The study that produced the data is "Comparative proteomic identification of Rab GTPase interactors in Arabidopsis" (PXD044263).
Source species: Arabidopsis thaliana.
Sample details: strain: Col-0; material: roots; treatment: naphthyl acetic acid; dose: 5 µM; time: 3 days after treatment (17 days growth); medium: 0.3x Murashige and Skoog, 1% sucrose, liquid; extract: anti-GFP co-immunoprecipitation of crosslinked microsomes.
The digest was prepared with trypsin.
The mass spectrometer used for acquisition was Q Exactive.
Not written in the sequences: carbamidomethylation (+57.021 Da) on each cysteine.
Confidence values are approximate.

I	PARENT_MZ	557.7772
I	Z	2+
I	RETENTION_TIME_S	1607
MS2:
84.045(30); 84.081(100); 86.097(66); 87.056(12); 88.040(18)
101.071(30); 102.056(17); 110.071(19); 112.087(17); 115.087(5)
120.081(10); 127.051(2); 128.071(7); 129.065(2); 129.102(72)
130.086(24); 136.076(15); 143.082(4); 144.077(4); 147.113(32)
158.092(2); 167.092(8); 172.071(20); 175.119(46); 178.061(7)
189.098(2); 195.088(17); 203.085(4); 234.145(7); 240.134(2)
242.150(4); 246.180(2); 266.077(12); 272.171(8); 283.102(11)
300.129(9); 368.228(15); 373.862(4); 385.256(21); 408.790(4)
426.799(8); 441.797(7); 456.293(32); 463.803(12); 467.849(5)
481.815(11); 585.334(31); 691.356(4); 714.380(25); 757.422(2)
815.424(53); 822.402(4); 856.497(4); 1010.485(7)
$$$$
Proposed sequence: NGQTEEAPLR
Chance of being right: 99%
Also possible: nothing close
Modifications: none
Calculated monoisotopic mass: 1113.5415 Da
Precursor error: -1.4 ppm
Cleavages seen: 7 of 9
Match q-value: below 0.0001
Residues the ladder does not order: N1-G2, P8-L9
Assignments: immonium L/I = 86.10, y7 = 815.42, y1 = 175.12, y4 = 456.29, y5 = 585.33, immonium E-H2O = 84.05, immonium Q = 101.07, y6 = 714.38, y3 = 385.26, b2 = 172.07, immonium E = 102.06, immonium R-NH3 = 112.09, y3-NH3 = 368.23, a1 = 87.06, b3-NH3 = 283.10, b3 = 300.13, a2 = 144.08, y1-NH3 = 158.09